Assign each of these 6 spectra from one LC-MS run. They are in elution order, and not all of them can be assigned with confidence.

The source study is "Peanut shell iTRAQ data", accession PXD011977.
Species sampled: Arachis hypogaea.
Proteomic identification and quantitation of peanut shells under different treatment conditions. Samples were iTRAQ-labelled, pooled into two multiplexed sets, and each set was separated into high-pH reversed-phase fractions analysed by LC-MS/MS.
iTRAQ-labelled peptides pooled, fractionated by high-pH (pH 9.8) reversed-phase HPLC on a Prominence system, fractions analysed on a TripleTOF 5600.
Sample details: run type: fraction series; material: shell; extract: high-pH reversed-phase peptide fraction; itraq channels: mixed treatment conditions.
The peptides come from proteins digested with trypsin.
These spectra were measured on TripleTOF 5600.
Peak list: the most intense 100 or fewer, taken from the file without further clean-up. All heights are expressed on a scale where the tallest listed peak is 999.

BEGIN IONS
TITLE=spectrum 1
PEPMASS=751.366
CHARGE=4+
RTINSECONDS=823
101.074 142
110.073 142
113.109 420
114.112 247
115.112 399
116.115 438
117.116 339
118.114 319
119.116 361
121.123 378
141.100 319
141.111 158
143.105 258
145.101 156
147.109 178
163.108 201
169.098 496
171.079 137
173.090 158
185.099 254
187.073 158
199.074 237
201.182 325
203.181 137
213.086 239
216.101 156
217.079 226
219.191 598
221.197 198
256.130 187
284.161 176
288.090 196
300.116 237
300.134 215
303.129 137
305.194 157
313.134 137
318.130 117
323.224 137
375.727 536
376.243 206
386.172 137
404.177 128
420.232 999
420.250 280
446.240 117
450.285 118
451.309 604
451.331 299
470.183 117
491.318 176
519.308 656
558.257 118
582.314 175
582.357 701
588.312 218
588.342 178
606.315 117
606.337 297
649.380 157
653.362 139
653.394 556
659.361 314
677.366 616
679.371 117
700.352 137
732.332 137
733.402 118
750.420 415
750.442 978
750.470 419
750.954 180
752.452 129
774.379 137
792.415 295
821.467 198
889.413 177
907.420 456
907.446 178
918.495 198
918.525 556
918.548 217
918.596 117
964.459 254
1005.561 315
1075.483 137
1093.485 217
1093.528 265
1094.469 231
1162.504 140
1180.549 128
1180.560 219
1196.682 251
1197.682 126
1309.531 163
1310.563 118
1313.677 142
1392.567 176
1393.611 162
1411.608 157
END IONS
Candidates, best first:
#1 [iTRAQ8plex]-DVSAN[Deamidated]DGESETVTATSQSPAPAMK[iTRAQ8plex], probability 0.98
Calculated mass: 3001.4647 Da; Bonds covered: 16 of 23; Species: Arachis hypogaea; Residues whose order the peaks leave open: E10-Q17
Assigned peaks: 451.309 = y1; 582.357 = y2; 653.394 = y3; 375.727 = y4^2; 821.467 = y5; 918.548 = y6; 1005.561 = y7; 420.232 = b1; 519.308 = b2; 606.337 = b3; 677.366 = b4; 792.415 = b5; 907.420 = b6; 964.459 = b7; 1093.485 = b8; 1180.549 = b9; 659.361 = b4-H2O; 774.379 = b5-H2O; 889.413 = b6-H2O; 1075.483 = b8-H2O; 1162.504 = b9-H2O; 1393.611 = b11-NH3; 491.318 = a2; 649.380 = a4; 256.130 = internal-SPA; 300.116 = internal-SET-H2O; 300.134 = internal-PAM; 303.129 = internal-SQS; 318.130 = internal-SET; 404.177 = internal-TSQS; 113.109 = reporter ion; 114.112 = reporter ion; 115.112 = reporter ion; 116.115 = reporter ion; 117.116 = reporter ion; 118.114 = reporter ion; 119.116 = reporter ion; 121.123 = reporter ion

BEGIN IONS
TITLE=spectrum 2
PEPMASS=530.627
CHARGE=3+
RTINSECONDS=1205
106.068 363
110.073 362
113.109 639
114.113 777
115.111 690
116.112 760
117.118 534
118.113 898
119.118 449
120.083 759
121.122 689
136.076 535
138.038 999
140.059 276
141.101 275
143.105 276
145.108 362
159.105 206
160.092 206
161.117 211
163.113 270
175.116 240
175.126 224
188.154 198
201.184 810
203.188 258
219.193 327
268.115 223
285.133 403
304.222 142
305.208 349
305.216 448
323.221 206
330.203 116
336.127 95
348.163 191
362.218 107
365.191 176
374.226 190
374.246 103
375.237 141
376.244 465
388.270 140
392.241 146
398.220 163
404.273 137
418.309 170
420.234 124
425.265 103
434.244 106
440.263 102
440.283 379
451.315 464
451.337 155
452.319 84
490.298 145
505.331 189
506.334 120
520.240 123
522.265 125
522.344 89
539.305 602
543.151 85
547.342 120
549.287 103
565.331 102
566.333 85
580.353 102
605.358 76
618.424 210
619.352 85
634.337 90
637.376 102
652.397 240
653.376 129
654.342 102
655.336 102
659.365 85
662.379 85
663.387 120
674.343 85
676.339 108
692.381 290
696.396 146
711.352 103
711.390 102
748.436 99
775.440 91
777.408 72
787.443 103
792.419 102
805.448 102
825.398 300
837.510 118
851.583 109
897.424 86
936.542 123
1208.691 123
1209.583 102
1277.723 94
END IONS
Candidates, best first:
#1 [iTRAQ8plex]-AYN[Deamidated]GNLINHLR, probability 0.70
#2 anything else, probability 0.30
Assigned peaks: 175.116 = y1; 425.265 = y3; 652.397 = y5; 440.263 = y7^2; 936.542 = y8; 376.244 = b1; 539.305 = b2; 654.342 = b3; 711.352 = b4; 825.398 = b5; 748.436 = y6-NH3; 110.073 = immonium H; 136.076 = immonium Y; 113.109 = reporter ion; 114.113 = reporter ion; 115.111 = reporter ion; 116.112 = reporter ion; 117.118 = reporter ion; 118.113 = reporter ion; 119.118 = reporter ion; 121.122 = reporter ion

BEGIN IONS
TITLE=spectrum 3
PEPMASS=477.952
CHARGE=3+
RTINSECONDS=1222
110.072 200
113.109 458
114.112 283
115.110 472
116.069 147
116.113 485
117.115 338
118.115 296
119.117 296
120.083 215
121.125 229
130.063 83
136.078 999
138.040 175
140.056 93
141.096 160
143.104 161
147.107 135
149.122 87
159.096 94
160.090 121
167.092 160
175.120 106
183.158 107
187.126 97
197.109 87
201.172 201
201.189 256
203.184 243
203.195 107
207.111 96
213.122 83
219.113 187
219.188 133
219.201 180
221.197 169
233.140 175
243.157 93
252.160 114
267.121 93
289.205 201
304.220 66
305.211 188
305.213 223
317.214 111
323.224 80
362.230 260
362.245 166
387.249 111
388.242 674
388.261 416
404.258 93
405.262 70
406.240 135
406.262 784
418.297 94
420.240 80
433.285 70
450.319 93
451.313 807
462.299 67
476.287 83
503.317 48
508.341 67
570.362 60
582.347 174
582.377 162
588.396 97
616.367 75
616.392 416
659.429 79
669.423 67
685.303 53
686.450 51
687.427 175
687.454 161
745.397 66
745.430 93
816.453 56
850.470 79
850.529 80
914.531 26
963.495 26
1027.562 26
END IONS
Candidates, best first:
#1 [iTRAQ8plex]-TPLAYMK[iTRAQ8plex], probability 0.99
Calculated mass: 1430.8417 Da; Bonds covered: 6 of 6; Residues whose order the peaks leave open: none
Assigned peaks: 451.313 = y1; 582.347 = y2; 745.430 = y3; 816.453 = y4; 406.262 = b1; 503.317 = b2; 616.392 = b3; 687.427 = b4; 669.423 = b4-H2O; 588.396 = a3; 659.429 = a4; 136.078 = immonium Y; 305.211 = whole tag; 113.109 = reporter ion; 114.112 = reporter ion; 115.110 = reporter ion; 116.113 = reporter ion; 117.115 = reporter ion; 118.115 = reporter ion; 119.117 = reporter ion

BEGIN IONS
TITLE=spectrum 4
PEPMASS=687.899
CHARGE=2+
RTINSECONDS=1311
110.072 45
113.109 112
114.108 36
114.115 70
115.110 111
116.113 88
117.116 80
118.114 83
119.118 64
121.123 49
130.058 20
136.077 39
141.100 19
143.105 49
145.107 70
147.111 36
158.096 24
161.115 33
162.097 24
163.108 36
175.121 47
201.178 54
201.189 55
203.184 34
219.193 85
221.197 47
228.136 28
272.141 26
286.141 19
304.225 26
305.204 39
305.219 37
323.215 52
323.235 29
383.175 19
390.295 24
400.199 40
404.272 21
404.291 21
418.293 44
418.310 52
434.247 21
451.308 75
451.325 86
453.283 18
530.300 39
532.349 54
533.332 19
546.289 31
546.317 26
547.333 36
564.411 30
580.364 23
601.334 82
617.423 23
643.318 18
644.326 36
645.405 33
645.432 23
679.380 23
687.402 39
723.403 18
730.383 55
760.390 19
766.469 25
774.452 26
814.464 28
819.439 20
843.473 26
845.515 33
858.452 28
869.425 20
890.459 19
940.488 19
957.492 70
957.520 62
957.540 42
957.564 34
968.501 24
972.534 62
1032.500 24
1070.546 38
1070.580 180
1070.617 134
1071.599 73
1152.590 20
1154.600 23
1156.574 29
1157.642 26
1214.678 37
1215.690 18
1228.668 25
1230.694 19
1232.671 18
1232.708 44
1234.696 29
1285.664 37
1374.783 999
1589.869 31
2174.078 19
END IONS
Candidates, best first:
#1 [iTRAQ8plex]-LNIEALQNR, probability 0.80
#2 anything else, probability 0.20
Assigned peaks: 175.121 = y1; 530.300 = y4; 601.334 = y5; 730.383 = y6; 843.473 = y7; 957.520 = y8; 418.293 = b1; 532.349 = b2; 645.432 = b3; 774.452 = b4; 845.515 = b5; 158.096 = y1-NH3; 272.141 = y2-NH3; 400.199 = y3-NH3; 940.488 = y8-NH3; 390.295 = a1; 617.423 = a3; 679.380 = precursor-NH3^2; 113.109 = reporter ion; 114.108 = reporter ion; 114.115 = reporter ion; 115.110 = reporter ion; 116.113 = reporter ion; 117.116 = reporter ion; 118.114 = reporter ion; 119.118 = reporter ion

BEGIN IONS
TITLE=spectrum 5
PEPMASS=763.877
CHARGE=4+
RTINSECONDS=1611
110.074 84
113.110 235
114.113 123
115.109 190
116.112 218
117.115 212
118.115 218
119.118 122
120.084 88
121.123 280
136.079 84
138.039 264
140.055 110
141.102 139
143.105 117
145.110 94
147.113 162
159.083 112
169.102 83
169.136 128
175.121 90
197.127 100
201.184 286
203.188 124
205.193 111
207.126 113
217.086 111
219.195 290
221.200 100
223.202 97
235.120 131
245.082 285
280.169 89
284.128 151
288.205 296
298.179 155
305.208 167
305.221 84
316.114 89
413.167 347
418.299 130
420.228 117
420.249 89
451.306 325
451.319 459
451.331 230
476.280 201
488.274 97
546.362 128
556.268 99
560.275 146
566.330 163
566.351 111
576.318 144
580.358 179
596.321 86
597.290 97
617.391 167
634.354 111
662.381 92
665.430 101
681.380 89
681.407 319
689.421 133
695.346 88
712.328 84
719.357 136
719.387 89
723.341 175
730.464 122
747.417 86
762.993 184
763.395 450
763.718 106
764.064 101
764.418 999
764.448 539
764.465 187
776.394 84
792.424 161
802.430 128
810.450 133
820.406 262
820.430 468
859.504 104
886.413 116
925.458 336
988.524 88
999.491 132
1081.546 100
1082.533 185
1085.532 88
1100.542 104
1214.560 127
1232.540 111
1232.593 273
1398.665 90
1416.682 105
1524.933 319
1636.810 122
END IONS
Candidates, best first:
#1 [iTRAQ8plex]-GNWGTPADEIAPVTEEGVN[Deamidated]ETEK[iTRAQ8plex], probability 0.90
#2 [iTRAQ8plex]-GNWGTPADEIAPVTEEGVNETEK[iTRAQ8plex] at M+1, probability 0.05
Calculated mass: 3051.5134 Da; Bonds covered: 11 of 22; Residues whose order the peaks leave open: G1-N2, W3-G4, P6-A7, D8-E9, I10-A11, P12-E16, G17-N19
Assigned peaks, taking the likeliest candidate: 451.319 = y1; 580.358 = y2; 681.407 = y3; 810.450 = y4; 1081.546 = y7; 1636.810 = y12; 476.280 = b2; 719.387 = b4; 820.430 = b5; 988.524 = b7; 1232.593 = b9; 1416.682 = b11; 597.290 = y8-NH3^2; 712.328 = y10-NH3^2; 802.430 = b5-H2O; 1085.532 = b8-H2O; 1214.560 = b9-H2O; 634.354 = a3; 280.169 = internal-PVT-H2O; 298.179 = internal-PVT; 316.114 = internal-ADE; 413.167 = internal-PADE; 113.110 = reporter ion; 114.113 = reporter ion; 115.109 = reporter ion; 116.112 = reporter ion; 117.115 = reporter ion; 118.115 = reporter ion; 119.118 = reporter ion; 121.123 = reporter ion

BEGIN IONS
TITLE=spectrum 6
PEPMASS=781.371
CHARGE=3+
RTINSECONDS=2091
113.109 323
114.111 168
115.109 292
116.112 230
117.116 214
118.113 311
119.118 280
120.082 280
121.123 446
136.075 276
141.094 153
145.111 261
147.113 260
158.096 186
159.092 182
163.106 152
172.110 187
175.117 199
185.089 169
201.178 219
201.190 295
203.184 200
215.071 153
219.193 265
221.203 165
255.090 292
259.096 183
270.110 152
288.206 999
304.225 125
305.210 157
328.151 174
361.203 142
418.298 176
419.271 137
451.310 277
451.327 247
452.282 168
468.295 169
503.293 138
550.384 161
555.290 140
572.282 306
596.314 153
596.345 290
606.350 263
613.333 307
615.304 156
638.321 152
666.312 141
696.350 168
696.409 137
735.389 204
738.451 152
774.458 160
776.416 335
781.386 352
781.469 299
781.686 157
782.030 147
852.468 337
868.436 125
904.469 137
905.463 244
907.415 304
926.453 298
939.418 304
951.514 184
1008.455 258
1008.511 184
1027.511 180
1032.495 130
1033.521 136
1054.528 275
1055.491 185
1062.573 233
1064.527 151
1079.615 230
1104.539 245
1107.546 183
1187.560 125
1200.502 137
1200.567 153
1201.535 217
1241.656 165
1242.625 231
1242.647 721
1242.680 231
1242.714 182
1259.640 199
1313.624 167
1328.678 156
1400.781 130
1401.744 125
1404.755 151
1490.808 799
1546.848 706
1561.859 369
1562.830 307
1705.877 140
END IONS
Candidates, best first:
#1 [iTRAQ8plex]-LGMFDGEPSAQ[Deamidated]QYGNLGPR, probability 0.60
#2 [iTRAQ8plex]-LGMFDGEPSAQQ[Deamidated]YGNLGPR, probability 0.20
#3 anything else, probability 0.20
Assigned peaks, taking the likeliest candidate: 175.117 = y1; 613.333 = y6; 776.416 = y7; 904.469 = y8; 1033.521 = y9; 1104.539 = y10; 418.298 = b1; 606.350 = b3; 1054.528 = b7; 158.096 = y1-NH3; 596.314 = y6-NH3; 781.386 = precursor^3; 136.075 = immonium Y; 113.109 = reporter ion; 114.111 = reporter ion; 115.109 = reporter ion; 116.112 = reporter ion; 117.116 = reporter ion; 118.113 = reporter ion; 119.118 = reporter ion